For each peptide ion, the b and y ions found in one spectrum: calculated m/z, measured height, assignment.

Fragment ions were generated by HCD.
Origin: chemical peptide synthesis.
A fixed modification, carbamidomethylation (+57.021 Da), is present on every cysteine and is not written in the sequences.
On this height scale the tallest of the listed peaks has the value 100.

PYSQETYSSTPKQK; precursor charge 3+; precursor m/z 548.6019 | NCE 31
147.113 (15) y1
250.663 (14) y4 2+
261.123 (39) b2
275.171 (14) y2
301.187 (8) y5 2+
348.155 (11) b3
388.219 (20) y7 2+
403.266 (6) y3
469.751 (17) y8 2+
476.214 (16) b4
500.319 (95) y4
520.275 (11) y9 2+
584.796 (10) y10 2+
601.367 (21) y5
605.257 (36) b5
648.825 (10) y11 2+
688.399 (38) y6
692.341 (100) y12 2+
706.304 (43) b6
773.873 (42) y13 2+
775.431 (95) y7
869.368 (11) b7
938.494 (32) y8
1039.542 (12) y9
1168.584 (12) y10

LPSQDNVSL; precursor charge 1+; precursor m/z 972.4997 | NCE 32
211.144 (28) b2
298.176 (12) b3
426.235 (36) b4
541.262 (74) b5
655.305 (87) b6
675.331 (5) y6
754.373 (100) b7
841.405 (34) b8
859.416 (49) y8

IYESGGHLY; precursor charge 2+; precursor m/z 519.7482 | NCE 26
182.081 (2) y1
277.155 (37) b2
295.165 (2) y2
372.669 (3) b7 2+
406.197 (7) b3
429.211 (1) b8 2+
432.224 (3) y3
463.206 (7) y8 2+
489.246 (2) y4
493.229 (1) b4
546.267 (8) y5
633.299 (36) y6
744.331 (30) b7
762.342 (100) y7
857.415 (1) b8
925.405 (53) y8

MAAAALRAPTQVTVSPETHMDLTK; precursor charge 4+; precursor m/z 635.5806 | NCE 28
147.113 (32) y1
203.085 (100) b2
248.160 (22) y2
274.122 (67) b3
345.159 (13) b4
361.245 (19) y3
423.213 (9) y7 2+
536.261 (67) y9 2+
579.777 (69) y10 2+
607.312 (9) y5
618.980 (8) y17 3+
629.311 (20) y11 2+
679.835 (25) y12 2+
708.709 (12) y19 3+
729.369 (25) y13 2+
732.388 (49) y20 3+
744.371 (17) y6
756.067 (41) y21 3+
779.746 (65) y22 3+
793.398 (7) y14 2+
803.425 (45) y23 3+
845.419 (17) y7
974.461 (8) y8
1071.514 (98) y9
1158.546 (62) y10
1257.614 (32) y11
1358.662 (15) y12

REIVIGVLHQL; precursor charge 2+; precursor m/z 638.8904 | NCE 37
132.102 (10) y1
260.160 (7) y2
286.151 (2) b2
306.197 (1) b5 2+
334.708 (4) b6 2+
384.242 (2) b7 2+
397.219 (15) y3
399.235 (2) b3
498.303 (6) b4
509.314 (13) b9 2+
510.303 (2) y4
573.343 (9) b10 2+
609.372 (1) y5
611.388 (6) b5
666.393 (1) y6
668.409 (29) b6
767.477 (55) b7
880.561 (100) b8
1017.620 (14) b9

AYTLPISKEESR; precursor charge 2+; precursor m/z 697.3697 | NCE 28
175.119 (1) y1
235.108 (12) b2
262.151 (10) y2
336.155 (40) b3
391.194 (2) y3
424.727 (1) y7 2+
449.239 (3) b4
473.254 (41) y8 2+
520.236 (3) y4
529.796 (12) y9 2+
546.292 (1) b5
580.320 (15) y10 2+
648.331 (3) y5
659.376 (1) b6
661.851 (4) y11 2+
735.363 (10) y6
848.447 (5) y7
945.500 (100) y8
1003.546 (1) b9
1058.584 (6) y9
1132.589 (4) b10
1159.632 (9) y10

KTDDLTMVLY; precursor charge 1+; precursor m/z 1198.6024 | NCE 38
230.150 (19) b2
295.165 (8) y2
345.177 (85) b3
460.204 (100) b4
573.288 (34) b5
674.336 (30) b6
805.376 (43) b7
904.444 (20) b8

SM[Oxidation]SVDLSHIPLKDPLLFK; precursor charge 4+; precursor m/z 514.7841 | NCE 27
147.113 (15) y1
235.075 (34) b2
294.181 (20) y2
309.205 (51) y5 2+
322.107 (6) b3
366.718 (12) y6 2+
407.265 (15) y3
430.766 (8) y7 2+
437.192 (11) b8 2+
480.578 (25) b13 3+
493.734 (7) b9 2+
507.645 (20) y13 3+
520.349 (9) y4
535.834 (50) y9 2+
536.202 (7) b5
545.987 (13) y14 3+
579.010 (14) y15 3+
592.376 (11) y10 2+
608.021 (100) y16 3+
617.402 (50) y5
657.032 (7) y17 3+
660.906 (7) y11 2+
704.422 (21) y12 2+
720.364 (15) b13 2+
732.429 (21) y6
760.964 (11) y13 2+
818.477 (79) y14 2+
860.524 (6) y7
868.011 (6) y15 2+
986.461 (5) b9
1070.661 (16) y9

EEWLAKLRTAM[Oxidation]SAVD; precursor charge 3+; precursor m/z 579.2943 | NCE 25
134.045 (83) y1
233.113 (40) y2
259.092 (12) b2
445.172 (21) b3
490.247 (4) y9 2+
558.256 (10) b4
564.314 (4) b9 2+
629.293 (8) b5
646.356 (7) y12 2+
673.350 (11) b11 2+
716.866 (60) b12 2+
739.395 (9) y13 2+
752.385 (100) b13 2+
801.919 (37) b14 2+
866.404 (10) y8

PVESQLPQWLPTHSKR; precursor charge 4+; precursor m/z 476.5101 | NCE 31
175.119 (17) y1
197.128 (20) b2
264.156 (10) y4 2+
280.168 (2) y7 3+
303.214 (2) y2
314.680 (2) y5 2+
326.171 (39) b3
363.206 (53) y6 2+
390.246 (10) y3
413.203 (21) b4
417.232 (91) y10 3+
419.748 (18) y7 2+
454.926 (2) y11 3+
512.788 (33) y8 2+
527.305 (11) y4
541.262 (76) b5
576.817 (20) y9 2+
625.344 (94) y10 2+
628.353 (10) y5
654.346 (34) b6
725.405 (100) y6
751.398 (4) b7
838.489 (16) y7
1024.569 (23) y8
1152.627 (2) y9

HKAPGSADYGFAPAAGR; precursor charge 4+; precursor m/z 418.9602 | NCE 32
113.071 (1) b3 3+
175.119 (9) y1
232.140 (4) y2
236.137 (57) y5 2+
266.161 (3) b2
271.656 (2) y6 2+
303.178 (21) y3
325.174 (2) b7 2+
337.198 (4) b3
345.190 (1) y7 2+
374.215 (47) y4
382.688 (13) b8 2+
464.220 (4) b9 2+
471.267 (100) y5
492.730 (19) b10 2+
542.305 (7) y6
566.265 (5) b11 2+
578.305 (1) b6
601.783 (1) b12 2+
649.342 (1) b7
764.369 (6) b8
984.453 (12) b10

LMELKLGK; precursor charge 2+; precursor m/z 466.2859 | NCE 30
147.113 (57) y1
204.134 (12) y2
245.132 (18) b2
317.218 (18) y3
374.174 (11) b3
409.744 (31) y7 2+
445.313 (14) y4
558.397 (25) y5
615.353 (9) b5
687.440 (100) y6
818.480 (47) y7

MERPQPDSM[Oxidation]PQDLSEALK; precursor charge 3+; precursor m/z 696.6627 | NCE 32
147.113 (23) y1
260.197 (10) y2
261.090 (5) b2
321.655 (3) b5 2+
331.234 (10) y3
370.181 (2) b6 2+
417.191 (21) b3
427.695 (7) b7 2+
460.277 (7) y4
471.211 (21) b8 2+
500.769 (68) y9 2+
514.244 (2) b4
544.729 (8) b9 2+
547.309 (17) y5
574.287 (4) y10 2+
642.303 (74) b5
657.284 (2) b11 2+
660.393 (16) y6
714.798 (2) b12 2+
723.843 (6) y13 2+
739.356 (4) b6
775.420 (41) y7
836.398 (4) y15 2+
854.383 (36) b7
903.478 (16) y8
914.449 (4) y16 2+
941.415 (28) b8
1000.531 (100) y9
1088.450 (36) b9
1147.566 (1) y10